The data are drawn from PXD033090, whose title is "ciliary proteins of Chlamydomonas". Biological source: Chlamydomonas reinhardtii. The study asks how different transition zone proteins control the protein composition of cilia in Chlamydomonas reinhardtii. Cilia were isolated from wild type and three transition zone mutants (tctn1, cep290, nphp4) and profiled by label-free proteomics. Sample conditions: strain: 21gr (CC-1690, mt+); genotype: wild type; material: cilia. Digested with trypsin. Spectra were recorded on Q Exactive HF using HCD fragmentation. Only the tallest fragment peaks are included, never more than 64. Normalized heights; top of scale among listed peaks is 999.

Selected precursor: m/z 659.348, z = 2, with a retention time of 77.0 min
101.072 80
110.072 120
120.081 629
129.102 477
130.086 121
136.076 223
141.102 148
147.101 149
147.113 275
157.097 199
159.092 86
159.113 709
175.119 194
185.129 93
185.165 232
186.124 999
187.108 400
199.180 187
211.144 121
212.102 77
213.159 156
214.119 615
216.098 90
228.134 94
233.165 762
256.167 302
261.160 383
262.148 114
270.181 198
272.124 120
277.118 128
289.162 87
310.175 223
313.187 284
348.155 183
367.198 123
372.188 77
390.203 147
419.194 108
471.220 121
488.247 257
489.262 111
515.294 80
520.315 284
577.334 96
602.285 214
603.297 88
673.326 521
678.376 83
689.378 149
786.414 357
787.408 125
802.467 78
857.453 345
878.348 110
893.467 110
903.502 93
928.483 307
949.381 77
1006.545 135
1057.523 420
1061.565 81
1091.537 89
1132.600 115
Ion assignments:
| m/z | ion |
|---|---|
| 175.119 | y_1 +R |
| 262.148 | y_2 +S |
| 488.247 | y_4 +PE |
| 602.285 | y_5 +N |
| 673.326 | y_6 +A |
| 786.414 | y_7 +I |
| 857.453 | y_8 +A |
| 928.483 | y_9 +A |
| 1057.523 | y_10 +E |
| 261.160 | b_2 +LF |
| 390.203 | b_3 +E |
| 471.220 | y_4-NH3 |
| 372.188 | b_3-H2O |
| 233.165 | a_2 |
| 256.167 | internal AAI |
| 272.124 | internal EAA |
| 348.155 | internal FEA |
| 419.194 | internal FEAA |
| 120.081 | imm(F) |
Call: LFEAAIANPESR (confident, 99%)
Mods: none
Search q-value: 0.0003
Measured neutral mass: 1316.681 Da
Termini: one end was not made by the enzyme